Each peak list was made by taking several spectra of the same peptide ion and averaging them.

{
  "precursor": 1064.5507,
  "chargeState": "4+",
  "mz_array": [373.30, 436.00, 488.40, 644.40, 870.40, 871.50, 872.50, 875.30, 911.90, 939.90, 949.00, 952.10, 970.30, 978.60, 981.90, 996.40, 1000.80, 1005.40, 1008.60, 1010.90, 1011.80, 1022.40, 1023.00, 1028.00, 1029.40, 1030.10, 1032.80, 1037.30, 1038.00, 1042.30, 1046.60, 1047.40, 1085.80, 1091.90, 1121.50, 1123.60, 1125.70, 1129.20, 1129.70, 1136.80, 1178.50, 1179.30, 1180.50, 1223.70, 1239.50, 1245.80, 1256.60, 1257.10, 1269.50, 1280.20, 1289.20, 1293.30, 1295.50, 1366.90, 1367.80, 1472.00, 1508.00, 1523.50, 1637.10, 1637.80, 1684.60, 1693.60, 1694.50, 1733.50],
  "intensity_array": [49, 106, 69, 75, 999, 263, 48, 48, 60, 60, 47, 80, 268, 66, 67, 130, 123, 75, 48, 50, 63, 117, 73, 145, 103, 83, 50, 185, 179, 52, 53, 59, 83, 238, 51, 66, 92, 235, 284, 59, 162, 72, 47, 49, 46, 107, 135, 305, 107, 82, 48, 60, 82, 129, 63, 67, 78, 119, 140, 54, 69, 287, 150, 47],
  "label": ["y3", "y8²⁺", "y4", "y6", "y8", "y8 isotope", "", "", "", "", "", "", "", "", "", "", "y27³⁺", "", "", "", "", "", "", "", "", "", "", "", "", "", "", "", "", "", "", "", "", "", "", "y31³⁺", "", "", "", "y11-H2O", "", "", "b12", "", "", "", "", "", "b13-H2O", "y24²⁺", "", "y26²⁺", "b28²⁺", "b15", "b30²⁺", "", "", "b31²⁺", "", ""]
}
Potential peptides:
  VDVFTANTSFSSGPLPIYPLEQLVNKPVEELPEGVDPTR	highly likely
Modified residues: none | Elemental formula: C193H300N46O62 | Calculated monoisotopic mass: 4254.1736 Da | Share of listed intensity explained: 38% | Bonds covered: 10 of 38

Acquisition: The sample was prepared from Rattus norvegicus. Fragmentation was carried out by CID. Low-resolution MS/MS; allow 0.5 m/z on fragment masses.